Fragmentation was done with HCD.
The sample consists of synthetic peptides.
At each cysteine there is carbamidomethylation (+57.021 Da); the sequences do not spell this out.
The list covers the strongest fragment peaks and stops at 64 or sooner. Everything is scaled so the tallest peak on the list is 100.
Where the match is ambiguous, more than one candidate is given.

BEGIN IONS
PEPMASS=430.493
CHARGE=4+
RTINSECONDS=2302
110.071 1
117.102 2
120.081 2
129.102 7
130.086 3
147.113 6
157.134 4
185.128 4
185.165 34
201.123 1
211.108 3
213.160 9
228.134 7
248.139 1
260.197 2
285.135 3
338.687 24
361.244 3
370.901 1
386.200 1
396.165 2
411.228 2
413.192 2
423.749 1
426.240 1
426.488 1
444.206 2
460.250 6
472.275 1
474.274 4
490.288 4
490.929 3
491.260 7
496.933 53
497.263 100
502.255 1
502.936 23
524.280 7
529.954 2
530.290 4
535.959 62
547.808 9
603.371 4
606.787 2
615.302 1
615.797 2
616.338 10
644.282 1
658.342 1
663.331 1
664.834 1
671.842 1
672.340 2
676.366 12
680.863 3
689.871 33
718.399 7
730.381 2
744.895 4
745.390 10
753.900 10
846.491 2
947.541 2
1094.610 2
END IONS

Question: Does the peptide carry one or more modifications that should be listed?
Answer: None.

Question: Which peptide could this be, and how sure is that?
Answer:
* LVQFHFTKDLETLK | secure

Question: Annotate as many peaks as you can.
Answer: 147.113 y1; 260.197 y2; 361.244 y3; 490.288 y4; 603.371 y5; 718.399 y6; 846.491 y7; 423.749 y7^2+; 947.541 y8; 474.274 y8^2+; 1094.610 y9; 547.808 y9^2+; 616.338 y10^2+; 411.228 y10^3+; 689.871 y11^2+; 460.250 y11^3+; 753.900 y12^2+; 502.936 y12^3+; 535.959 y13^3+; 213.160 b2; 730.381 b12^2+; 129.102 y1-H2O; 130.086 y1-NH3; 472.275 y4-H2O; 680.863 y11-H2O^2+; 744.895 y12-H2O^2+; 745.390 y12-NH3^2+; 185.165 a2; 426.240 precursor-NH3^4+; 228.134 int VQ; 285.135 int FH; 413.192 int QFH; 110.071 imm H; 120.081 imm F; 426.488 precursor-NH3^4+ iso1

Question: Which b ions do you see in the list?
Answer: b2 and b12.

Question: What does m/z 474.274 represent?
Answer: m/z 474.274 is labelled y8^2+, which refers to the last 8 residues (TKDLETLK), charge 2+.